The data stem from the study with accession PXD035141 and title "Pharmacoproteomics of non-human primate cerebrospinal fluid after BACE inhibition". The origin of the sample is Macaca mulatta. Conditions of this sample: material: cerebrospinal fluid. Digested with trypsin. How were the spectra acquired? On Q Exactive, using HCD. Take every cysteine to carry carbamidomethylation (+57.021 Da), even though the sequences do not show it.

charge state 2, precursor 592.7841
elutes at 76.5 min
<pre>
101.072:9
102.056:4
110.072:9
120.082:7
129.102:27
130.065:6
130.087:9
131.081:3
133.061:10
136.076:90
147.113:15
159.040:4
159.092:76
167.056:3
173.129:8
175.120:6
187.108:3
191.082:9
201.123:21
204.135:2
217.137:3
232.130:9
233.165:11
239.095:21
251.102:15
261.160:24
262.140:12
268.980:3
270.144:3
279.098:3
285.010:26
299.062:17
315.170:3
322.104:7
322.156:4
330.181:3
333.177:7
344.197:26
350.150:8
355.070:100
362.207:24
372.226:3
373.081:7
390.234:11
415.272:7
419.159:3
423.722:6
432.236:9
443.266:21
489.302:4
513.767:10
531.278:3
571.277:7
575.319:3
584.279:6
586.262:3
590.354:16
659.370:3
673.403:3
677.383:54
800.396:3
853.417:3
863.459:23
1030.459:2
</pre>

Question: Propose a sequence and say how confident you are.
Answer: [+43.0058]-DYWSTVKDK
Certainty: 85%
Other possibilities: anything else [15%]

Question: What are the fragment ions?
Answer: {"immonium Y": 136.076, "immonium W": 159.092, "y6": 677.383, "y1-H2O": 129.102, "y7": 863.459, "int(TV)": 201.123, "y5": 590.354, "y1": 147.113, "y2": 262.140, "y3": 390.234, "y8++": 513.767, "y7++": 432.236, "y1-NH3": 130.087, "int(TV-CO)": 173.129, "int(YW)": 350.150, "b2": 322.104, "y7-NH3++": 423.722, "y4": 489.302, "int(YW-CO)": 322.156, "b1": 159.040, "y3-H2O": 372.226, "y6-H2O": 659.370}

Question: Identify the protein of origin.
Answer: Apolipoprotein C-III (EGK_06927, G7NC97), residues 90 to 98.

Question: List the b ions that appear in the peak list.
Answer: b1 and b2.